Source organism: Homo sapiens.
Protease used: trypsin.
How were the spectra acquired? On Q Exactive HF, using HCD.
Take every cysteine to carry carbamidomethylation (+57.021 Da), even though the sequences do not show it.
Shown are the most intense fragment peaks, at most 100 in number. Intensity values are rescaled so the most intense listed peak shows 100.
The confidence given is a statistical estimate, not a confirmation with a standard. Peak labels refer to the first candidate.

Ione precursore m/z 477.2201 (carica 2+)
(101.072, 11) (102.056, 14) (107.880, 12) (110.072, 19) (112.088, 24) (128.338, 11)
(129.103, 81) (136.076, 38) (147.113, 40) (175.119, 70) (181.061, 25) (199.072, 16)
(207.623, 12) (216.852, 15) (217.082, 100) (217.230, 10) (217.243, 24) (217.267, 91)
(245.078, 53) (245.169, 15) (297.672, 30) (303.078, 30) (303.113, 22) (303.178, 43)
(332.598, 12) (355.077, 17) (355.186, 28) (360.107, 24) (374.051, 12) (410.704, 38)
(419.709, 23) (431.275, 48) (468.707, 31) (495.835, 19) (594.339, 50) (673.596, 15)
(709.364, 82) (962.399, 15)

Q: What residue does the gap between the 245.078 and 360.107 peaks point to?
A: The difference is 115.029, which corresponds to aspartate (D), residue mass 115.027.

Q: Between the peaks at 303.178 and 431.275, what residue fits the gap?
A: The spacing comes out at 128.097. That corresponds to lysine (K), residue mass 128.095.

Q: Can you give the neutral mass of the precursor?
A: The calculation (m/z − 1.00728) × 2 returns 952.426 Da.

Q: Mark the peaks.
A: 175.119 -> y1+; 303.178 -> y2+; 431.275 -> y3+; 594.339 -> y4+; 297.672 -> y4++; 709.364 -> y5+; 355.186 -> y5++; 419.709 -> y6++; 245.078 -> b2+; 360.107 -> b3+; 410.704 -> y6-H2O++; 217.082 -> a2+; 468.707 -> prec-NH3++; 101.072 -> immonium Q; 102.056 -> immonium E; 112.088 -> immonium R-NH3; 136.076 -> immonium Y

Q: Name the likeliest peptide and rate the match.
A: DEDYKQR
Chance of being right: 99%

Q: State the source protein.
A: Heterogeneous nuclear ribonucleoprotein U (HNRNPU, Q00839), residues 610 to 616.

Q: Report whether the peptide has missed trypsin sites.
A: 1: after K5.